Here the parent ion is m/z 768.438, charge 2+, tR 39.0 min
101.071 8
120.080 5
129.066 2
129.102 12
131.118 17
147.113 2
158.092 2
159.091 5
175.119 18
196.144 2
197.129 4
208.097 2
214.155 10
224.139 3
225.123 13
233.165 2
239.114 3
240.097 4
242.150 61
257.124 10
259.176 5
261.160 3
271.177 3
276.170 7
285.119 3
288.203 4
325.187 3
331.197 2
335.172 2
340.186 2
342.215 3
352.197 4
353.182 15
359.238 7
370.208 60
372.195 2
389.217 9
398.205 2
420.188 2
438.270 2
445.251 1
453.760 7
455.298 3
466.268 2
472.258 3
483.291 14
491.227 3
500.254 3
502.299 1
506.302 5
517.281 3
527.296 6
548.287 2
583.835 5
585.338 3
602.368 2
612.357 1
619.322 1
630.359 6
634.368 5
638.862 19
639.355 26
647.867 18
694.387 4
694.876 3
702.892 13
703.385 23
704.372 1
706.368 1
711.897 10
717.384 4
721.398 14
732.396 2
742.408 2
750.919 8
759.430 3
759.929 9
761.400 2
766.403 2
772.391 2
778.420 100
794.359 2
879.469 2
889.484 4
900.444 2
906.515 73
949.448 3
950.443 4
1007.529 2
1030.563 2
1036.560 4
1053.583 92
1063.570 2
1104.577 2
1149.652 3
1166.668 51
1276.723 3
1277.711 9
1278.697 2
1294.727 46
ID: LQQLFKGSQFAIR
Est. probability: 99%
Calculated monoisotopic mass: 1534.8620 Da | Intensity explained: 85% | Measured neutral mass: 1534.861 Da
Matched peaks:
175.12 → y1
288.20 → y2
359.24 → y3
506.30 → y4
634.37 → y5
721.40 → y6
778.42 → y7
906.52 → y8
453.76 → y8^2+
1053.58 → y9
527.30 → y9^2+
1166.67 → y10
583.84 → y10^2+
1294.73 → y11
647.87 → y11^2+
711.90 → y12^2+
242.15 → b2
370.21 → b3
483.29 → b4
630.36 → b5
1030.56 → b9
158.09 → y1-NH3
271.18 → y2-NH3
703.39 → y6-H2O
704.37 → y6-NH3
761.40 → y7-NH3
889.48 → y8-NH3
445.25 → y8-NH3^2+
1036.56 → y9-NH3
1149.65 → y10-NH3
1276.72 → y11-H2O
1277.71 → y11-NH3
638.86 → y11-H2O^2+
639.36 → y11-NH3^2+
702.89 → y12-H2O^2+
224.14 → b2-H2O
225.12 → b2-NH3
352.20 → b3-H2O
353.18 → b3-NH3
466.27 → b4-NH3
214.16 → a2
342.22 → a3
455.30 → a4
602.37 → a5
759.43 → parent-H2O^2+
759.93 → parent-NH3^2+
233.17 → LF-CO internal
257.12 → QQ internal
261.16 → LF internal
276.17 → FK internal
389.22 → QLF internal
420.19 → GSQF internal
101.07 → imm Q
120.08 → imm F

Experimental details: Sample details: run type: standard. Tandem mass spectra were obtained by HCD. The sample consists of synthetic peptides.